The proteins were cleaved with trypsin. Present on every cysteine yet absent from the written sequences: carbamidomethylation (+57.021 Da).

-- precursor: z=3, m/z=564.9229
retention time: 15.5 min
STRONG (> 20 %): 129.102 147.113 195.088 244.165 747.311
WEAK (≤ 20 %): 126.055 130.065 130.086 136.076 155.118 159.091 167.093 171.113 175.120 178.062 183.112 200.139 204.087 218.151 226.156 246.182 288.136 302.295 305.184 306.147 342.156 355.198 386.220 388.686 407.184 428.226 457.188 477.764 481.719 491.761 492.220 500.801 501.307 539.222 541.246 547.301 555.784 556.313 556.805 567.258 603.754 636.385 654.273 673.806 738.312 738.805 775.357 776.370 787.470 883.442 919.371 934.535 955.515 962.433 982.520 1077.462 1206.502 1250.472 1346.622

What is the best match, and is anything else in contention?
AKWTEDGECDKEPK
Conf.: very strong, 99%

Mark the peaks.
147.11 y1
244.17 y2
501.31 y4
776.37 y6
388.69 y6^2
962.43 y8
481.72 y8^2
1077.46 y9
1206.50 y10
603.75 y10^2
654.27 y11^2
747.31 y12^2
541.25 y13^3
200.14 b2
386.22 b3
539.22 b9^2
129.10 y1-H2O
130.09 y1-NH3
226.16 y2-H2O
355.20 y3-H2O
738.31 y12-H2O^2
738.81 y12-NH3^2
183.11 b2-NH3
159.09 imm W